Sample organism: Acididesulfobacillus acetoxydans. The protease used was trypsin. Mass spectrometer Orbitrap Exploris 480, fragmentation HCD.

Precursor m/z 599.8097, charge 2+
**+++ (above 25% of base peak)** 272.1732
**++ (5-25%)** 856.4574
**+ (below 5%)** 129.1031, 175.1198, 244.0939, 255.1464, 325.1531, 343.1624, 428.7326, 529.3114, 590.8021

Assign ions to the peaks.
175.1198,y1 +R
272.1732,y2 +P
529.3114,y5 +GLS
856.4574,y8 +PTE
428.7326,y8++
244.0939,b2 +QD
343.1624,b3 +V
255.1464,y2-NH3
325.1531,b3-H2O
590.8021,precursor-H2O++

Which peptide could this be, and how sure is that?
QDVPTEGLSPR - 99%

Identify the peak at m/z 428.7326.
Assignment for m/z 428.7326: y8++, i.e. the last 8 residues (PTEGLSPR), charge 2+.

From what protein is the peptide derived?
Alanine racemase (DEACI_0852, A0A8S0X3L7), residues 291 to 301.